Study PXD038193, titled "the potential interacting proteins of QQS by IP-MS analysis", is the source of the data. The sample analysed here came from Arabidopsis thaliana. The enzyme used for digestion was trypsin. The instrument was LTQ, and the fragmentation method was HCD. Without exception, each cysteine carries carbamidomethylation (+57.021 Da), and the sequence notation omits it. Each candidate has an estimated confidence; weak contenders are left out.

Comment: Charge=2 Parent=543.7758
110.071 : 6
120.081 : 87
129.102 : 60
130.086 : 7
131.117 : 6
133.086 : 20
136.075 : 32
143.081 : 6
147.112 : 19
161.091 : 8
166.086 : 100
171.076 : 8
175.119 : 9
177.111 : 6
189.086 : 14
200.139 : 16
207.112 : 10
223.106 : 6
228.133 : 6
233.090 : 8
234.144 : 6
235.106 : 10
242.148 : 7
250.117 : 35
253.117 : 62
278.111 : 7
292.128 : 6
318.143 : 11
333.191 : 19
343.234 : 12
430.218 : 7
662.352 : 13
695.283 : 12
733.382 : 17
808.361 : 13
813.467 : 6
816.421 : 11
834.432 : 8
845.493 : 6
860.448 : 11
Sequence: KFVESAATSF (fairly confident, 85%)
Chemical formula: C50H75N11O16
Error: -2.1 ppm
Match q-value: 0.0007
Specificity: one end was not made by the enzyme
Assignments: 120.081 (immonium F); 143.081 (AA internal); 161.091 (TS-CO internal); 166.086 (y1); 171.076 (TS-H2O internal); 189.086 (TS internal); 235.106 (y2-H2O); 253.117 (y2); 662.352 (b6); 733.382 (b7); 816.421 (b8-H2O); 834.432 (b8)